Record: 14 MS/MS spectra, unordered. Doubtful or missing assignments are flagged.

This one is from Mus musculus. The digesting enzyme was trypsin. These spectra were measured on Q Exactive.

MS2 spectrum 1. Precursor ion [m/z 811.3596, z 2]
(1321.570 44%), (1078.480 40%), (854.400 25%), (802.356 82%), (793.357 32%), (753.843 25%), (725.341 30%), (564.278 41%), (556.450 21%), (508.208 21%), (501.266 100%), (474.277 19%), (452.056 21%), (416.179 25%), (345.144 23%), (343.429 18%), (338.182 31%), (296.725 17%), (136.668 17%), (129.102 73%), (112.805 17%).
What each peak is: -
Likeliest peptide: unidentified

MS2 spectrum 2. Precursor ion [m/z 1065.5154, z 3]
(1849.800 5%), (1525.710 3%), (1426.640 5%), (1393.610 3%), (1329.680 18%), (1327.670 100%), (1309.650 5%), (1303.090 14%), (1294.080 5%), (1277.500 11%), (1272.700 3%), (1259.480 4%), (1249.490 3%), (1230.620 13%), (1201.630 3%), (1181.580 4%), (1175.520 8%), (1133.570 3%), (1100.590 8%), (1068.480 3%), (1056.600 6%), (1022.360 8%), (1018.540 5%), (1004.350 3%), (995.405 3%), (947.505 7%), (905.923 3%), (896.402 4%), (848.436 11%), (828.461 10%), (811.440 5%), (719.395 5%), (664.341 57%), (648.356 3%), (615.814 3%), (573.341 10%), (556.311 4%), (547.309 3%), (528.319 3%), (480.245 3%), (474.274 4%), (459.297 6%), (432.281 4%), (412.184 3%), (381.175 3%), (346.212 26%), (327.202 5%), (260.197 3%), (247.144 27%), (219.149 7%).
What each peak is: -
Likeliest peptide: unassigned

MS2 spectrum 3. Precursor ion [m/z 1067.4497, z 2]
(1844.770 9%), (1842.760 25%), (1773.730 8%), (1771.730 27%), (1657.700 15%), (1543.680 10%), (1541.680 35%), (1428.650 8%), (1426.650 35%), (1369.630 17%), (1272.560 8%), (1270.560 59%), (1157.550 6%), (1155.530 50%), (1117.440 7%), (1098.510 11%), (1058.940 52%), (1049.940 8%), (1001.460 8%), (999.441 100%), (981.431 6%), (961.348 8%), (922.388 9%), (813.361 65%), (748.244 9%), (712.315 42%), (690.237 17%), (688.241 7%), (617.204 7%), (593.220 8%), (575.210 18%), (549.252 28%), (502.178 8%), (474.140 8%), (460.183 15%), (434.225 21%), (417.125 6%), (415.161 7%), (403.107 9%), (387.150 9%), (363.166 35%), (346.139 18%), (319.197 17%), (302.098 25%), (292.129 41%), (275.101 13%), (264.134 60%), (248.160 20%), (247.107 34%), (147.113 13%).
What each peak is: -
Likeliest peptide: unknown

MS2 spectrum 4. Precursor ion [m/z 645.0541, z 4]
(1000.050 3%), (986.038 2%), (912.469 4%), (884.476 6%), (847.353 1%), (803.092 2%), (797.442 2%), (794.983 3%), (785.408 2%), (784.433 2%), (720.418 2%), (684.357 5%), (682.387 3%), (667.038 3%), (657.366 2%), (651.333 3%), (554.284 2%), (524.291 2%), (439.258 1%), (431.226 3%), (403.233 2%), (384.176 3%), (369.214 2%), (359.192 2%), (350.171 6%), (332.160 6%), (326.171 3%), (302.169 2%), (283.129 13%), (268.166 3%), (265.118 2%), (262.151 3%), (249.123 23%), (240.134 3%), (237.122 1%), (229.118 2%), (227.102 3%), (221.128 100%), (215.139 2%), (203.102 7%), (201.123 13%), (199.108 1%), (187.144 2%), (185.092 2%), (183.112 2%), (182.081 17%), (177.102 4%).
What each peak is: -
Likeliest peptide: not identified

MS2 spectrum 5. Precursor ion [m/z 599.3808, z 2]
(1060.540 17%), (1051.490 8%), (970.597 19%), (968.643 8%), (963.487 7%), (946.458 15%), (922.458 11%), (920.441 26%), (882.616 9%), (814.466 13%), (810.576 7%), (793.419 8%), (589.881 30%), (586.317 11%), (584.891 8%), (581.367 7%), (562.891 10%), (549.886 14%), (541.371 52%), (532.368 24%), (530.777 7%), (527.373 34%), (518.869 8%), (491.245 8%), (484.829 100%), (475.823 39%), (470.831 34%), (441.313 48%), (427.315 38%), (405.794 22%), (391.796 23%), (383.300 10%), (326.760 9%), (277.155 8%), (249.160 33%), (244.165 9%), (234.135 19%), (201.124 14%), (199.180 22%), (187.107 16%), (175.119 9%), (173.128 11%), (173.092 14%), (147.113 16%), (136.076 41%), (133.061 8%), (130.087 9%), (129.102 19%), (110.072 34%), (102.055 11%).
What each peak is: -
Likeliest peptide: unidentified

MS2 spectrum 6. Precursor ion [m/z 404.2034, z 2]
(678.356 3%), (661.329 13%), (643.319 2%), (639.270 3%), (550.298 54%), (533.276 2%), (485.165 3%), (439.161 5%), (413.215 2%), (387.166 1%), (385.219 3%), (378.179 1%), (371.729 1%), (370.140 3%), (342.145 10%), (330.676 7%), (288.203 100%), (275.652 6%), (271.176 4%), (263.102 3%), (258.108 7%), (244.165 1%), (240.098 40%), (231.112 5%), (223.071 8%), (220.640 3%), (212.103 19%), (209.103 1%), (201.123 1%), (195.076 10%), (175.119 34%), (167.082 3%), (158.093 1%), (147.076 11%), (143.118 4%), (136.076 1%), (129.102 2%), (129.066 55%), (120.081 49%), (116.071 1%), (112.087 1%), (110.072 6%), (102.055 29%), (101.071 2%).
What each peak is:
  101.071 a2+
  102.055 immonium E
  112.087 immonium R-NH3
  120.081 immonium F
  129.066 b2+
  158.093 y1-NH3+
  175.119 y1+
  240.098 b3-H2O+
  258.108 b3+
  263.102 FD internal
  271.176 y2-NH3+
  275.652 y4++
  288.203 y2+
  385.219 y3-H2O+
  387.166 b4-H2O+
  533.276 y4-NH3+
  550.298 y4+
  661.329 y5-H2O+
Likeliest peptide: GAEFDLR
Posterior probability: 30%
Other possibilities: none found

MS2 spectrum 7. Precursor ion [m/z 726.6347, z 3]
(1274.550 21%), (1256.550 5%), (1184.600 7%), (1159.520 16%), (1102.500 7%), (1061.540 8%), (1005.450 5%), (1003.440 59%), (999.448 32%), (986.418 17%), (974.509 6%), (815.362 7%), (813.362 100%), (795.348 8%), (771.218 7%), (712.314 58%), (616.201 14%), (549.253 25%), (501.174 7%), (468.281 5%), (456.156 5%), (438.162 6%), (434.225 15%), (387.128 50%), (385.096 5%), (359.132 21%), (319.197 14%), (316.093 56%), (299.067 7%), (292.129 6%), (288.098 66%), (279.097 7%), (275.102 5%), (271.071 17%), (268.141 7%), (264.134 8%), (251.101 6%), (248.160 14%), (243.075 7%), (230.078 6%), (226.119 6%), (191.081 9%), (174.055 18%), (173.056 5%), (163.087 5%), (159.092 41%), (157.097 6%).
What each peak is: -
Likeliest peptide: none found

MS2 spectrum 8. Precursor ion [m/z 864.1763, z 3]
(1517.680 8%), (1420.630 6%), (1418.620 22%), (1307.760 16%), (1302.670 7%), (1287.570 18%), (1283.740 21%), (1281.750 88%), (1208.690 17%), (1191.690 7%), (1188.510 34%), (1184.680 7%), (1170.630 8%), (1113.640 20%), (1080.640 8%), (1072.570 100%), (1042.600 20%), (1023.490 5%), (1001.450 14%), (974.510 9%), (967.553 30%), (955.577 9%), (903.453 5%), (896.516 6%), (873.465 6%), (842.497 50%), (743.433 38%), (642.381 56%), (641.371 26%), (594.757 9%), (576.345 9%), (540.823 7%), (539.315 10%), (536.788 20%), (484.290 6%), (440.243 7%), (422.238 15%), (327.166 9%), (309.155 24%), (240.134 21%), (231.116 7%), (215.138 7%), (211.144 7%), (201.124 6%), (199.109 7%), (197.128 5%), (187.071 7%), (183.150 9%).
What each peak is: -
Likeliest peptide: unknown

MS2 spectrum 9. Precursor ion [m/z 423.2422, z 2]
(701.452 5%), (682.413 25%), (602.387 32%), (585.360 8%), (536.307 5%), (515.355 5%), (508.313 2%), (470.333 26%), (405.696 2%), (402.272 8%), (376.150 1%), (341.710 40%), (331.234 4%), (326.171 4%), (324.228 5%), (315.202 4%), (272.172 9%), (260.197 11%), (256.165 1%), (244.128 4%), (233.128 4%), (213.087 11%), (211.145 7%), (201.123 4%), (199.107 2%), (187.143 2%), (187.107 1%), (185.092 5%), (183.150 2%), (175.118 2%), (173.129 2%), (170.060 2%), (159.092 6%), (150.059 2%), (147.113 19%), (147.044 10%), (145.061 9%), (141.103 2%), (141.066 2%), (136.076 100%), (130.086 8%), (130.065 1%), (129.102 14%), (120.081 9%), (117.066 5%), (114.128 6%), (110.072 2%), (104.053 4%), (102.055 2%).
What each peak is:
  129.102 y1-H2O+
  130.086 y1-NH3+
  136.076 immonium Y
  147.113 y1+
  183.150 PL-CO internal
  185.092 PD-CO internal
  211.145 PL internal
  213.087 PD internal
  233.128 a2+
  260.197 y2+
  324.228 PLI internal
  326.171 DPL internal
  341.710 y6++
  376.150 b3+
  470.333 y4+
  536.307 PDPLI internal
  585.360 y5+
  682.413 y6+
Likeliest peptide: YPDPLIK
Posterior probability: 80%
Other possibilities: none found

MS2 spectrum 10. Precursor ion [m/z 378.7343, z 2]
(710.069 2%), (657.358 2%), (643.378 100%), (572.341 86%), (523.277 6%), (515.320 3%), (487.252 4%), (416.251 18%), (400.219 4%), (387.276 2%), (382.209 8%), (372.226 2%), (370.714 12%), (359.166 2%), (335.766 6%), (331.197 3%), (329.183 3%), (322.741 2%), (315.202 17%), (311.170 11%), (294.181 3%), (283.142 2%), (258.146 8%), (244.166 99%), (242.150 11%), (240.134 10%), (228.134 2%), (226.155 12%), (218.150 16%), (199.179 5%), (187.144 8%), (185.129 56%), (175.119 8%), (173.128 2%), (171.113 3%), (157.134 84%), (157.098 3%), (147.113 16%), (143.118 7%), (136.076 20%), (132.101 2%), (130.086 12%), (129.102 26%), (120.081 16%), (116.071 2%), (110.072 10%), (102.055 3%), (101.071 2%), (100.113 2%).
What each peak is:
  129.102 y1-H2O+
  130.086 y1-NH3+
  143.118 a2+
  147.113 y1+
  171.113 b2+
  226.155 y2-H2O+
  242.150 b3+
  244.166 y2+
  311.170 b4-H2O+
  329.183 b4+
  372.226 a5+
  382.209 b5-H2O+
  400.219 b5+
  515.320 y5+
  643.378 y7+
Likeliest peptide: LGASALPK
Posterior probability: 95%
Other possibilities: none found

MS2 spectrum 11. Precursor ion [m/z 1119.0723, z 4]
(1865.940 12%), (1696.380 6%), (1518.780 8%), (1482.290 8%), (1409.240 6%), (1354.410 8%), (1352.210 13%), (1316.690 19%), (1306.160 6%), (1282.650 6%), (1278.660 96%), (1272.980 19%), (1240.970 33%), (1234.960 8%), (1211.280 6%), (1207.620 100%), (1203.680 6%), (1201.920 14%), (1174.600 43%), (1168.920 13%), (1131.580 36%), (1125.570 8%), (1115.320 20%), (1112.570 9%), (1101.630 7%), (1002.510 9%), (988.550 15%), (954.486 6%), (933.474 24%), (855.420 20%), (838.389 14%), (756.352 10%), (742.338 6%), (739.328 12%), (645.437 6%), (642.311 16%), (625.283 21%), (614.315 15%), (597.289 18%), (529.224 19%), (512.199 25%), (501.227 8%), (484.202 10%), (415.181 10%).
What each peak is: -
Likeliest peptide: no reliable match

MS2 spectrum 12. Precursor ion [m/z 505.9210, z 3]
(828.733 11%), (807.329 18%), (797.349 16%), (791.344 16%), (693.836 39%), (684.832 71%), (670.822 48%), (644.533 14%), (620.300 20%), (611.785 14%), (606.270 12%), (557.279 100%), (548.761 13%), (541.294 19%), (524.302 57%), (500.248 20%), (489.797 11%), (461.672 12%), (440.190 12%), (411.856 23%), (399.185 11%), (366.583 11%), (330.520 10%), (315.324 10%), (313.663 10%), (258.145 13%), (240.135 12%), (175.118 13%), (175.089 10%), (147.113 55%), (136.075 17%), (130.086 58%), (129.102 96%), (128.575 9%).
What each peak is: -
Likeliest peptide: no confident match

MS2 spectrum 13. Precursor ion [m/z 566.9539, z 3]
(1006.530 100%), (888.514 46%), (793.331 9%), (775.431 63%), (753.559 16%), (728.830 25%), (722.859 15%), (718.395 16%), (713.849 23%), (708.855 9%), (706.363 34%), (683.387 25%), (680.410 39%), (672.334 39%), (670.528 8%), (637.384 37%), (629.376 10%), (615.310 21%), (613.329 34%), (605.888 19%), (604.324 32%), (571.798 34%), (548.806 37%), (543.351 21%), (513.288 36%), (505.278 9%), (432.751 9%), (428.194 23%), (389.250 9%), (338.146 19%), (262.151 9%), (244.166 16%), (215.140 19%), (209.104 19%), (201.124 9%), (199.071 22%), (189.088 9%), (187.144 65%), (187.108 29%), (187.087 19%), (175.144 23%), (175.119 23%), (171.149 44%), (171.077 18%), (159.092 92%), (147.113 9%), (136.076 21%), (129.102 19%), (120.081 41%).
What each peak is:
  159.092 immonium W
  175.119 y1+
  189.088 a2+
  199.071 b2-H2O+
  338.146 EAH internal
  389.250 y3+
  513.288 y9++
  548.806 y10++
  604.324 y11-H2O++
  613.329 y11++
  706.363 y12++
  775.431 y7+
  793.331 b7-H2O+
  888.514 y8+
Likeliest peptide: ESAWEAHLGDTLTIR
Posterior probability: 99%
Other possibilities: none found

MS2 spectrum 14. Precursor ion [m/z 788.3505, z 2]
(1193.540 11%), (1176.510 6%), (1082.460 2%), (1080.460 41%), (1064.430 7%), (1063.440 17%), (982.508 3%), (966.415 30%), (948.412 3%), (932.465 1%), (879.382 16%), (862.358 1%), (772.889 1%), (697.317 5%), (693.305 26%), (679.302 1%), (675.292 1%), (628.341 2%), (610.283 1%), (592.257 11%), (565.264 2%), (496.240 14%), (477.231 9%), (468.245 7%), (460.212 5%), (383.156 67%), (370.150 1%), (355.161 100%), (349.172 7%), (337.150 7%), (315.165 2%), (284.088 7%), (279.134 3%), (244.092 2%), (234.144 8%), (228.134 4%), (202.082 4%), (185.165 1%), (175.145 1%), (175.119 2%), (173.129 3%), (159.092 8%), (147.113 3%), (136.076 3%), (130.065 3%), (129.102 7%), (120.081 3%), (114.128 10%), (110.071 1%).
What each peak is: -
Likeliest peptide: not identified